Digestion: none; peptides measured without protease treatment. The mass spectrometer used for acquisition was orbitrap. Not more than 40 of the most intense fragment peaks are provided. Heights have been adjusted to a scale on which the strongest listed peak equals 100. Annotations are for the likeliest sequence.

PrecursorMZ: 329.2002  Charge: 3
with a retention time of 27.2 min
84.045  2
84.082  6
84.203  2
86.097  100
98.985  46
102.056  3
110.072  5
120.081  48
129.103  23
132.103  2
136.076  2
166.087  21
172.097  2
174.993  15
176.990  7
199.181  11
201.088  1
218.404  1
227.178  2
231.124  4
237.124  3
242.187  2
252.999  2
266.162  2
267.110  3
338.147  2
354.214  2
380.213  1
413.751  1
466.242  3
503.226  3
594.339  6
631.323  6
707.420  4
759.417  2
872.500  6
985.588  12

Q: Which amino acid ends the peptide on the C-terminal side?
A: Phenylalanine (F).

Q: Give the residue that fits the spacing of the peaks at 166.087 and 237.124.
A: The gap is 71.037, which matches alanine (A), residue mass 71.037.

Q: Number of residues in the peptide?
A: The peptide has 8 residues.

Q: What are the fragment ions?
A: 86.097 imm L/I; 120.081 imm F; 166.087 y1; 985.588 precursor; 199.181 a2; 84.082 imm K-NH3; 631.323 y5; 872.500 y7; 110.072 imm H; 503.226 y4; 267.110 HE internal; 102.056 imm E; 237.124 y2; 466.242 KHEA internal; 759.417 y6; 242.187 b4 2+; 84.045 imm E-H2O; 227.178 b2; 266.162 KH internal; 338.147 HEA internal; 201.088 EA internal; 380.213 y6 2+

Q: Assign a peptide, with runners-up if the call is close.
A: LLKKHEAF
Confidence: 99%

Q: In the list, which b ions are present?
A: b2 and b4.

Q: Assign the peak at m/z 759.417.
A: At m/z 759.417 the ion is y6, which denotes the last 6 residues (KKHEAF), charge 1+.